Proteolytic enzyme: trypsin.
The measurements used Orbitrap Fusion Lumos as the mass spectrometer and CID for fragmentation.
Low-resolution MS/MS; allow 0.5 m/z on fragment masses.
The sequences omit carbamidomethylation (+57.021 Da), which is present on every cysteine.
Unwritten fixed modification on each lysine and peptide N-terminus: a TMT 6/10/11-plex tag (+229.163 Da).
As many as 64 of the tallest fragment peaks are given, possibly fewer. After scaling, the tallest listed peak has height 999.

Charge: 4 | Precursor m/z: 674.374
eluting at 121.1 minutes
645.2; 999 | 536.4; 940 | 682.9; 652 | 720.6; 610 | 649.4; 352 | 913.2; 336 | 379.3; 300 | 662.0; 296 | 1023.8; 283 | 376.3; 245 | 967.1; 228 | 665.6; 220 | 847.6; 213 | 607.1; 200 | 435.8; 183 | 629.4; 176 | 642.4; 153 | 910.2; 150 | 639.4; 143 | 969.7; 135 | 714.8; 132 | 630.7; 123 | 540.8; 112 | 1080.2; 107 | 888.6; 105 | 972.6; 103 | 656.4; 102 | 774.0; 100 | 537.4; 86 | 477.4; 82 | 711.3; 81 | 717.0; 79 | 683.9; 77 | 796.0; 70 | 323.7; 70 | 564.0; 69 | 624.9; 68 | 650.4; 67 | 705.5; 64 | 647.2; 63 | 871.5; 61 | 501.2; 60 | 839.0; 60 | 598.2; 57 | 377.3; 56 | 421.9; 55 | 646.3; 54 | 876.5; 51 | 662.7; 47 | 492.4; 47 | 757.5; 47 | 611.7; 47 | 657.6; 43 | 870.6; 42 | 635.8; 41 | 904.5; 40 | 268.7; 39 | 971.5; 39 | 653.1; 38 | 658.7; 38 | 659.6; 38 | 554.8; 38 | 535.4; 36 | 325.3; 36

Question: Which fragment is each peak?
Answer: y1 +K at 376.3; y2 +C at 536.4; y2^2+ at 268.7; y3 +L at 649.4; y3^2+ at 325.3; y5 +NL at 876.5; y12^2+ at 847.6; y13^2+ +M at 913.2; y14^2+ +L at 969.7; b2 +VY at 492.4; b3 +H at 629.4; b4 +Q at 757.5; b4^2+ at 379.3; b5 +L at 870.6; b5^2+ at 435.8; b13^2+ at 910.2; b13^3+ at 607.1; b14^2+ +N at 967.1; b14^3+ at 645.2; b15^2+ +L at 1023.8; b15^3+ at 682.9; b16^2+ +L at 1080.2; b16^3+ at 720.6; b17^3+ +C at 774.0; y1 13C at 377.3; y2 13C at 537.4; y3 13C at 650.4

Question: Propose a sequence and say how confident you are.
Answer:
1. VYHQLMGHRPQLENLLCK | high

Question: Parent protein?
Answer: E3 ubiquitin-protein ligase UBR4 (UBR4, Q5T4S7), residues 3749 to 3766.

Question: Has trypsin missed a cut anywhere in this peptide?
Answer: Zero missed sites.